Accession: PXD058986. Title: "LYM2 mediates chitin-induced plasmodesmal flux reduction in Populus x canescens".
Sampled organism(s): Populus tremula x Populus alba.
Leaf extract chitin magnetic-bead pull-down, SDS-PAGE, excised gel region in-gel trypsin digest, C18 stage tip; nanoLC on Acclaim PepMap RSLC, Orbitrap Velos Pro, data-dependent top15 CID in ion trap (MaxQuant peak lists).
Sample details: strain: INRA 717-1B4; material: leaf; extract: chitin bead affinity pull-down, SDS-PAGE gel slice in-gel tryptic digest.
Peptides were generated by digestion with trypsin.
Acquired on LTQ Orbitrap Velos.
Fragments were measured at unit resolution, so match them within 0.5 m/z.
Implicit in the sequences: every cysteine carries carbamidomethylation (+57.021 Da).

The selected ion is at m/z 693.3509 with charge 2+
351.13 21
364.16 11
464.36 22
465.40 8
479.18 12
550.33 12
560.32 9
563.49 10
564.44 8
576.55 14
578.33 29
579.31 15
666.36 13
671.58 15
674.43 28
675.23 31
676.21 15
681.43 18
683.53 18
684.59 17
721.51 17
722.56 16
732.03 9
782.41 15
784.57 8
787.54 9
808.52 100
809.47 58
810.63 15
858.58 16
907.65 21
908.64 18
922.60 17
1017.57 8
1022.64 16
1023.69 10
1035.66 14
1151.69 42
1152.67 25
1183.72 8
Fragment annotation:
y3 351.13
b3 364.16
y4 464.36
y4 isotope 465.40
b4 479.18
a5 550.33
b5-H2O 560.32
y5 563.49
y11++ 576.55
b5 578.33
b5 isotope 579.31
y7 721.51
y8 808.52
y8 isotope 809.47
y9 907.65
b9 922.60
b10-H2O 1017.57
y10 1022.64
y10 isotope 1023.69
b10 1035.66
y11 1151.69
y11 isotope 1152.67
Best hit: YAEDVSSAVIFGK, high
Modifications: none | Calculated monoisotopic mass: 1384.6874 Da | Mass error: -0.1 ppm | Intensity explained: 64% | Bonds covered: 8 of 12 | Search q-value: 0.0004 | Neutral mass: 1384.687 Da | Residues whose order the peaks leave open: Y1-A2, S7-A8, F11-K13